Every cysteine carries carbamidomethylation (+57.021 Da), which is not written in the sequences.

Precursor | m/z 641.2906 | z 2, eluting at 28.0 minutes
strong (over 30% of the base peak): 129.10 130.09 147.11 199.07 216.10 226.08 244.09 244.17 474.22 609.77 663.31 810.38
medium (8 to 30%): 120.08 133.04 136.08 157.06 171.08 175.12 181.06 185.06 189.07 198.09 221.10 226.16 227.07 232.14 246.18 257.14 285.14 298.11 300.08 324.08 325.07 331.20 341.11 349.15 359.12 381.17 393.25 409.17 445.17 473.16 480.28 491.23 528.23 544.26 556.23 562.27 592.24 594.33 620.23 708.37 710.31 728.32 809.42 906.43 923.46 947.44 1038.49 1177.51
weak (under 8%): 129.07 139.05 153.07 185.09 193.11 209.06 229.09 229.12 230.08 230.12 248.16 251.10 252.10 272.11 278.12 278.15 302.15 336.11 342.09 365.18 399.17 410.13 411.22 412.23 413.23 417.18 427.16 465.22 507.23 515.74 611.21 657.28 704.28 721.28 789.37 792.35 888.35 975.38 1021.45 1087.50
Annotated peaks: {"129.10": "y1-H2O", "147.11": "y1", "216.10": "a2", "130.09": "y1-NH3", "244.09": "b2", "226.08": "b2-H2O", "708.37": "y6", "120.08": "Imm-F", "246.18": "y2", "480.28": "y4", "445.17": "a4", "1038.49": "y9", "227.07": "b2-NH3", "393.25": "y3", "923.46": "y8", "594.33": "y5", "809.42": "y7", "341.11": "b3-H2O", "473.16": "b4", "349.15": "NSF internal", "359.12": "b3", "906.43": "y8-NH3", "1021.45": "y9-NH3", "417.18": "TNNS internal", "342.09": "b3-NH3"}
Candidates, best first:
1. NEDNTNNSFVK - 99%
Mods: none
Elemental formula: C52H80N16O22
Error: +2.6 ppm
Share of listed intensity explained: 38%
Backbone bonds with an ion: 9 of 10
Protein's organism: Treponema denticola
Order taken from the database: N1-E2
Another precursor seems to contribute: MGM[+15.9949]HFTACSPK [z=2] - b2 189.07, y2 244.17, y3 331.20, b3 336.11, y4 491.23, y5 562.27, y6 663.31, b6 721.28, y7 810.38, y8 947.44

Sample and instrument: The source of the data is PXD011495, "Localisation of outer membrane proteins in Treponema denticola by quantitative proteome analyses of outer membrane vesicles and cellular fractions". Origin (species): Treponema denticola ATCC 35405. Recorded for this sample: strain: ATCC 35405. Digestion enzyme: trypsin. Data were collected with HCD fragmentation on Q Exactive.